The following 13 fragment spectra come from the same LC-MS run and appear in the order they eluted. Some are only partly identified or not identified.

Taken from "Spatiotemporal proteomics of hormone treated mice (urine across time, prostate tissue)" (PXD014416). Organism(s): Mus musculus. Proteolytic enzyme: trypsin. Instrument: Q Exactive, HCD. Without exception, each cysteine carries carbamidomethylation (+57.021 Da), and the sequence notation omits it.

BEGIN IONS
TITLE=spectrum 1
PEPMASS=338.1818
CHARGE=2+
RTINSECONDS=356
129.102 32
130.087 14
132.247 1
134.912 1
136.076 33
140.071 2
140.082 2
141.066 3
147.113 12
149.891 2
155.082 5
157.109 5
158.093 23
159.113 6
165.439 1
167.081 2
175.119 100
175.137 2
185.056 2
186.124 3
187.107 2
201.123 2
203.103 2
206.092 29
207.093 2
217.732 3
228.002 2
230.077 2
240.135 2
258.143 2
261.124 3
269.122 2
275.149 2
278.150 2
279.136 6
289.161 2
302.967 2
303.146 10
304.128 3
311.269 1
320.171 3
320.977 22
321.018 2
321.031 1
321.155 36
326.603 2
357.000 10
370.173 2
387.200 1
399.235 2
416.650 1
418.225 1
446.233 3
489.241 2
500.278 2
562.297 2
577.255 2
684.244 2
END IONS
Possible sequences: none found

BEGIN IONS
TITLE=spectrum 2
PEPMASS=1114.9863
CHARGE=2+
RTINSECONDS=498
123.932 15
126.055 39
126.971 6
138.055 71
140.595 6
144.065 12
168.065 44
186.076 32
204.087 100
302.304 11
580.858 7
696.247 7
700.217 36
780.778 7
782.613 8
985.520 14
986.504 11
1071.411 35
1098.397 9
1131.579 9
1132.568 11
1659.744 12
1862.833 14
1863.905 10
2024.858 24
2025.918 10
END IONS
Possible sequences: unknown

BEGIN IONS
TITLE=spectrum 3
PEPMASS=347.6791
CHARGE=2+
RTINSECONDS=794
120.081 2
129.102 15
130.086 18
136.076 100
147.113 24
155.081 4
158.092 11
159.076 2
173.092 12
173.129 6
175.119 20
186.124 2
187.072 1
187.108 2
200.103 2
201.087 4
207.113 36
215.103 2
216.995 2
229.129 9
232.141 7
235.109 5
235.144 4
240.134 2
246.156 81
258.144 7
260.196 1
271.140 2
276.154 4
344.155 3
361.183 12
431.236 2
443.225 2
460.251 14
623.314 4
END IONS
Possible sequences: unidentified

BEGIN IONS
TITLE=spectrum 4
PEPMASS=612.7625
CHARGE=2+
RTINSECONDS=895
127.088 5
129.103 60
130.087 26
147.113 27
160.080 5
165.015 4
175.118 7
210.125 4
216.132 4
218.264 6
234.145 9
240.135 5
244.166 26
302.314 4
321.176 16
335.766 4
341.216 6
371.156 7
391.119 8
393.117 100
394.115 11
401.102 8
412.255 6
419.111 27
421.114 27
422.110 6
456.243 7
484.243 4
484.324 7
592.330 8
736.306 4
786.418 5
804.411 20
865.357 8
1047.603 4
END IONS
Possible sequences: not identified

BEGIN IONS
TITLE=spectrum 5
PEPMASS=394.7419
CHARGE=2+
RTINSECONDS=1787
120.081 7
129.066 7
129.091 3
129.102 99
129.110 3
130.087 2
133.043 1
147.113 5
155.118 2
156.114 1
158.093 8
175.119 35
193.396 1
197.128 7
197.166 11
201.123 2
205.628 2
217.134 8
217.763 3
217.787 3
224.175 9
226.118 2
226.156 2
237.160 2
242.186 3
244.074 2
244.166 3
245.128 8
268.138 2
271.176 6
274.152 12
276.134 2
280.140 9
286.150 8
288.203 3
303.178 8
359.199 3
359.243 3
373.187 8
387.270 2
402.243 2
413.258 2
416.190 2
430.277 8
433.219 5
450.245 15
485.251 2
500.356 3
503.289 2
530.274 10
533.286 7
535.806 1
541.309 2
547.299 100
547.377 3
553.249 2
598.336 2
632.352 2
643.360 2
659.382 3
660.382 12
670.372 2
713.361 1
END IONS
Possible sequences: unknown

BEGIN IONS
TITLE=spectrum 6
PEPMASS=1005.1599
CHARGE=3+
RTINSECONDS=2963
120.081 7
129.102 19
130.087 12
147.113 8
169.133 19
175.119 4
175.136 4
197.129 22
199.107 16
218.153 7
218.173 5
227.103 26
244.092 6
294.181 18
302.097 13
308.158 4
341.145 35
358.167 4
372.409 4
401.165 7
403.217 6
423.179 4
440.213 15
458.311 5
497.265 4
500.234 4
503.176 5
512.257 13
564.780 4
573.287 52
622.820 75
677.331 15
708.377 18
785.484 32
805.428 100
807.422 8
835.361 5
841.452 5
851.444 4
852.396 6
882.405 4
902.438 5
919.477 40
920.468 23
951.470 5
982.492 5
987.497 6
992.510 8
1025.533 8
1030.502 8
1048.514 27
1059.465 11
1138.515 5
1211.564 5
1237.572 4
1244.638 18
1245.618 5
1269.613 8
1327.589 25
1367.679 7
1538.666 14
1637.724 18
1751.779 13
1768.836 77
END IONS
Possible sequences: none found

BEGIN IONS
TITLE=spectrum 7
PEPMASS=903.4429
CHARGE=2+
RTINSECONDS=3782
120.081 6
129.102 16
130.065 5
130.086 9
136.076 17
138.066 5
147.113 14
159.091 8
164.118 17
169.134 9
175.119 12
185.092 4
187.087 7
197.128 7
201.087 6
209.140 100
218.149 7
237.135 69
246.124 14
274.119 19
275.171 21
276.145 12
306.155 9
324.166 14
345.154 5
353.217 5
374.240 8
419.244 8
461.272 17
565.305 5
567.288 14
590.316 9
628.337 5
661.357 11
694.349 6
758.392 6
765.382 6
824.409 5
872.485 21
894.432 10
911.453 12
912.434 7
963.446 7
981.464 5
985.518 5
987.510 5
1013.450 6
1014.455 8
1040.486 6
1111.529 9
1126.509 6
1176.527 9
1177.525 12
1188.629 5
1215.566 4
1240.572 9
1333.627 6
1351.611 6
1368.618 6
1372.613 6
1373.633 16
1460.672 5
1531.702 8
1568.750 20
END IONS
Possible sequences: unidentified
Seems to contain ions of: HVSIQEAESYAESVGAK [z=2] - y1 = 147.113; y2 = 218.149; b2 = 237.135; y3 = 275.171; b3 = 324.166; y4 = 374.240; y5 = 461.272; y6 = 590.316; b6 = 694.349; y8 = 824.409; b8 = 894.432; y9 = 911.453; b9 = 981.464; y10 = 1040.486; y11 = 1111.529; b11 = 1215.566; y12 = 1240.572; y15 = 1568.750

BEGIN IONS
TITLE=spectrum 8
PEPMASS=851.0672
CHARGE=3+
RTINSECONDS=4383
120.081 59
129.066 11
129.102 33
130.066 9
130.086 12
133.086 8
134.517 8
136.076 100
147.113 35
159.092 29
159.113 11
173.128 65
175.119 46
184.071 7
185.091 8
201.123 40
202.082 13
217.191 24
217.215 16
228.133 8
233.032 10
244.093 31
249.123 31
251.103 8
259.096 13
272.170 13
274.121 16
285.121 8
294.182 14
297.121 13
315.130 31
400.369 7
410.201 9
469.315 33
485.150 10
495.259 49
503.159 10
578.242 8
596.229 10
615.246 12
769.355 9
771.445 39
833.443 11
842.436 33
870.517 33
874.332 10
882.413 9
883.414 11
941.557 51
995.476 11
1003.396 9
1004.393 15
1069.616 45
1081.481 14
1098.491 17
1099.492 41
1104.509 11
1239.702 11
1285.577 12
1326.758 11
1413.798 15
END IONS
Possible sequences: not identified

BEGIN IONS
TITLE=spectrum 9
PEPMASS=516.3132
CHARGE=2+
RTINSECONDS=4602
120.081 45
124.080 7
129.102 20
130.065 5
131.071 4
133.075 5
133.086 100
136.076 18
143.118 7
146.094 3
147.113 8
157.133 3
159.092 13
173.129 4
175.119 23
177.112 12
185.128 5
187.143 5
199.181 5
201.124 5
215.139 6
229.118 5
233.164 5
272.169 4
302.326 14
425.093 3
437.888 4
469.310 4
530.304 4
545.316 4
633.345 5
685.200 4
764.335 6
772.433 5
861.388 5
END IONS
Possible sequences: no peptide assigned

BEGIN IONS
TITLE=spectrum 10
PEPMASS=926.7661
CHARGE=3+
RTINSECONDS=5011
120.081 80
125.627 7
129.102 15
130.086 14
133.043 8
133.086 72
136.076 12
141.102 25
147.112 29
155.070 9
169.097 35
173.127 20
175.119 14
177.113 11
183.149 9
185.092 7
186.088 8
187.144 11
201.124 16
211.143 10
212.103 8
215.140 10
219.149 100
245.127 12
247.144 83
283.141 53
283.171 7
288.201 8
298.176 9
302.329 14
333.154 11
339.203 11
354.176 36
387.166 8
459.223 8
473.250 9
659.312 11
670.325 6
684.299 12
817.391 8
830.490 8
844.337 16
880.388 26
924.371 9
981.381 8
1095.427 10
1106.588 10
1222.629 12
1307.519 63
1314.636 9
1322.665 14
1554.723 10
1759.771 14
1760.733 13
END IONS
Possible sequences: unknown

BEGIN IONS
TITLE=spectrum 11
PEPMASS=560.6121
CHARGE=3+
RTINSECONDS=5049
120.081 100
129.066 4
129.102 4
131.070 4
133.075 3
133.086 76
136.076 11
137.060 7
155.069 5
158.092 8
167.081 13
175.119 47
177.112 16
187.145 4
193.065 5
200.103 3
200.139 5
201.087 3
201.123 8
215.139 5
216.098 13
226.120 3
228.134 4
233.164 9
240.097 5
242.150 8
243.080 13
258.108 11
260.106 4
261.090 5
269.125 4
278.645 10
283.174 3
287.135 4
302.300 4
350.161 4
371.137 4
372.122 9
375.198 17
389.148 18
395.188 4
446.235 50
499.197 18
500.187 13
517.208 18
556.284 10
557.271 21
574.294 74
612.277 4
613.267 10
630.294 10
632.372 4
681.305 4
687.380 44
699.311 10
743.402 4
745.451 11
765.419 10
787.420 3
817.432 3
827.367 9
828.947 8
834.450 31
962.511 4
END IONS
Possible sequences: no peptide assigned

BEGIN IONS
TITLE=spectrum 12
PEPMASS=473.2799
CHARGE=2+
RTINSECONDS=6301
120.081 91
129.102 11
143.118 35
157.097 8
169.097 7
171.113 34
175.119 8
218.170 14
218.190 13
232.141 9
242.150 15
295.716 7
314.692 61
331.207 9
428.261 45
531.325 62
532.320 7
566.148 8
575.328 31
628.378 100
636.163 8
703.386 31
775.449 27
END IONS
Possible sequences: unidentified

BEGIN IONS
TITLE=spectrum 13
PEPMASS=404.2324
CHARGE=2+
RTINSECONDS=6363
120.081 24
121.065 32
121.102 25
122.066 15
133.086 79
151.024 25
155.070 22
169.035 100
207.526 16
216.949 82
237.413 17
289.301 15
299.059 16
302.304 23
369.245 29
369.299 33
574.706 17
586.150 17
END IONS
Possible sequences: none found